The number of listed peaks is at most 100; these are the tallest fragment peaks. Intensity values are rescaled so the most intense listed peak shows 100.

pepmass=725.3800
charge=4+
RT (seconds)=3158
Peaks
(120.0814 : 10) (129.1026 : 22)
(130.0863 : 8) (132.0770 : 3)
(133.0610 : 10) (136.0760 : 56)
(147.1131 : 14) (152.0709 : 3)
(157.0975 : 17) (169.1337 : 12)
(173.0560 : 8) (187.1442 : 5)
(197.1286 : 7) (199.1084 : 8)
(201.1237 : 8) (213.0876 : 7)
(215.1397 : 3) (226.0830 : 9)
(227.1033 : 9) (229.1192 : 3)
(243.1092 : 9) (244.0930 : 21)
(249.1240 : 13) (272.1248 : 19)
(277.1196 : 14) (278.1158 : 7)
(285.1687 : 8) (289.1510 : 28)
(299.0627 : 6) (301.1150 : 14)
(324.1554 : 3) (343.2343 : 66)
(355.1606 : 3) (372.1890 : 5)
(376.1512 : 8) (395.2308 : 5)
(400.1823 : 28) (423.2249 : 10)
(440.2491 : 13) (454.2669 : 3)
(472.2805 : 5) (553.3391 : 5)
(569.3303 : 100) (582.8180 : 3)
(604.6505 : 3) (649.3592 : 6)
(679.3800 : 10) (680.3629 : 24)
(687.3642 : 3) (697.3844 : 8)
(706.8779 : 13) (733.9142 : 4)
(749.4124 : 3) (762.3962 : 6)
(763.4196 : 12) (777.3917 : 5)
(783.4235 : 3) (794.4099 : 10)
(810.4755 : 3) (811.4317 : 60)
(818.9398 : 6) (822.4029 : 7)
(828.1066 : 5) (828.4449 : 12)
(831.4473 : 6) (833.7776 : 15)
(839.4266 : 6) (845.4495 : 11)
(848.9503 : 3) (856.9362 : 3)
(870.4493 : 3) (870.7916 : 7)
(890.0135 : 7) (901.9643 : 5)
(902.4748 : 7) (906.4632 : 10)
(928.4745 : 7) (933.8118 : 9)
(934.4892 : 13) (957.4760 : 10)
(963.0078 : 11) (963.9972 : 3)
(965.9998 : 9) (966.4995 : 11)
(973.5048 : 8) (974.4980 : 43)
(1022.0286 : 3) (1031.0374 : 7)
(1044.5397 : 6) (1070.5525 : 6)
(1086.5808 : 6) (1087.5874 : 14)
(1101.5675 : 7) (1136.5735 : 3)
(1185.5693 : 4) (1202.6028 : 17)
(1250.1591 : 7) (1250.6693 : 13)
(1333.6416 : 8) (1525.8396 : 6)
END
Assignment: VGDQPTLQLKEKDIMDLYNQPEPVK
P(correct): 99%
Intensity explained: 74% | Bond coverage: 15 of 24 | Taxon: Homo sapiens | Precursor neutral mass: 2897.491 Da | Order not fixed by the main ion series: P5-Q8, L9-I14, P23-V24
Annotated peaks: 147.1131 y_1 +K, 343.2343 y_3 +PV, 472.2805 y_4 +E, 569.3303 y_5 +P, 285.1687 y_5++, 697.3844 y_6 +Q, 811.4317 y_7 +N, 974.4980 y_8 +Y, 1087.5874 y_9 +L, 1202.6028 y_10 +D, 1333.6416 y_11 +M, 687.3642 y_17+++, 1250.1591 y_21++, 833.7776 y_21+++, 933.8118 y_24+++ +GDQ, 157.0975 b_2 +VG, 272.1248 b_3 +D, 400.1823 b_4 +Q, 839.4266 b_8, 783.4235 b_14++, 848.9503 b_15++ +M, 906.4632 b_16++ +D, 604.6505 b_16+++, 963.0078 b_17++ +L, 1044.5397 b_18++ +Y, 1101.5675 b_19++ +N, 777.3917 b_20+++ +Q, 130.0863 y_1-NH3, 454.2669 y_4-H2O, 679.3800 y_6-H2O, 680.3629 y_6-NH3, 794.4099 y_7-NH3, 957.4760 y_8-NH3, 1070.5525 y_9-NH3, 1185.5693 y_10-NH3, 1022.0286 y_17-NH3++, 822.4029 b_8-NH3, 934.4892 b_9-H2O, 129.1026 a_2, 372.1890 a_4, 169.1337 internal-PV-CO, 173.0560 internal-GD, 187.1442 internal-TL-CO, 197.1286 internal-PV, 199.1084 internal-PT, 201.1237 internal-DI-CO, 215.1397 internal-TL, 227.1033 internal-PE, 229.1192 internal-DI, 243.1092 internal-NQ, 244.0930 internal-DQ, 278.1158 internal-YN, 301.1150 internal-GDQ, 324.1554 internal-PEP, 355.1606 internal-QPE, 423.2249 internal-PEPV, 440.2491 internal-QPTL, 553.3391 internal-PTLQL, 136.0760 immonium Y, 1250.6693 y_21++ isotope

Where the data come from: Source organism: Homo sapiens. Enzymatic digestion was performed using trypsin. How were the ions fragmented? By HCD.